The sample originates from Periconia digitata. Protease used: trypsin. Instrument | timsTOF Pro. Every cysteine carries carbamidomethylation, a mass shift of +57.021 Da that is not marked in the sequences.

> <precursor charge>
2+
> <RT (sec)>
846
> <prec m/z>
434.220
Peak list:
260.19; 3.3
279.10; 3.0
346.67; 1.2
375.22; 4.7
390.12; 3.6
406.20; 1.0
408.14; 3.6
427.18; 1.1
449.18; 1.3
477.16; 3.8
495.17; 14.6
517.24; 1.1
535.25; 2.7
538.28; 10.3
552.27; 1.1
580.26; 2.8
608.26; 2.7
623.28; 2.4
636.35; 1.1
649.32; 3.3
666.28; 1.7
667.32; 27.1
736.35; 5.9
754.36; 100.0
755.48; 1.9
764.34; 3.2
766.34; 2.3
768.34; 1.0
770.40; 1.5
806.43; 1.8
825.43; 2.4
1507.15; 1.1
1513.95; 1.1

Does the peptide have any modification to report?
No, none to report.

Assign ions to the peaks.
754.36 y6+, 667.32 y5+, 495.17 int. SEYD, 538.28 y4+, 736.35 y6-H2O+, 375.22 y3+, 390.12 int. EYD-H2O, 408.14 int. EYD, 649.32 y5-H2O+, 260.19 y2+, 279.10 int. YD

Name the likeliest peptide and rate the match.
ISEYDIK
Estimated confidence: very strong, 99%